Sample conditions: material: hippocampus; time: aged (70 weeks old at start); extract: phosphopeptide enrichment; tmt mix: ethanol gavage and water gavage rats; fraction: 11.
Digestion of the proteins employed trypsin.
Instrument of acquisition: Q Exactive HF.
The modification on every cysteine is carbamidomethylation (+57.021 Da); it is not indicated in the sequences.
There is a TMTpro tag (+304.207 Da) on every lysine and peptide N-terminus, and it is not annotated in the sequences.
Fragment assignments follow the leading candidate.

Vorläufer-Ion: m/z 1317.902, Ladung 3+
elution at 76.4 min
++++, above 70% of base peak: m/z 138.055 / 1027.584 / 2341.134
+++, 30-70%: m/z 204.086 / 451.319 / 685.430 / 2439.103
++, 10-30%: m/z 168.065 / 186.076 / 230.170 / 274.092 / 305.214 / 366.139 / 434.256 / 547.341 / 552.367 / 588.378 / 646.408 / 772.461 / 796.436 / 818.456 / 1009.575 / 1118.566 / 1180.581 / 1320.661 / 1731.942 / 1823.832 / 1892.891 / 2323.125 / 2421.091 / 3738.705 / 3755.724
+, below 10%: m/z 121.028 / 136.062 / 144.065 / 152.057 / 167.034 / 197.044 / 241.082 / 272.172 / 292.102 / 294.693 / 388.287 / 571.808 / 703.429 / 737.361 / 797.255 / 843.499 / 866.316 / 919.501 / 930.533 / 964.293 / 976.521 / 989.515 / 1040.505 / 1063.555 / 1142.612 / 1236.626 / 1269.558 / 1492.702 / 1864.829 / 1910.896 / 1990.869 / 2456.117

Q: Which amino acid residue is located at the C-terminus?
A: Lysine, symbol K.

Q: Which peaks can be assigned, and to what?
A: 451.319 [y1 +K]; 588.378 [y2 +H]; 294.693 [y2(2+)]; 685.430 [y3 +P]; 772.461 [y4 +S]; 843.499 [y5 +A]; 930.533 [y6 +S]; 1027.584 [y7 +P]; 1142.612 [y8 +D]; 571.808 [y8(2+)]; 434.256 [b1 +E]; 547.341 [b2 +L]; 646.408 [b3 +V]; 703.429 [b4 +G]; 818.456 [b5 +D]; 919.501 [b6 +T]; 976.521 [b7 +G]; 1063.555 [b8 +S]; 1320.661 [b10 +QE]; 1492.702 [b12 +GD]; 1009.575 [y7-18]; 1990.869 [y16-98]; 305.214 [tag ion]

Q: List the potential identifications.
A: ELVGDTGSQEGDNEQPS(ph)GS(ph)EAEEDPSASPHK [very strong, 99%]

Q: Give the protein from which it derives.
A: Small integral membrane protein 13 (Smim13, D3ZR35), residues 43 to 73.

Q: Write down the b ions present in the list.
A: b1, b2, b3, b4, b5, b6, b7, b8, b10 and b12.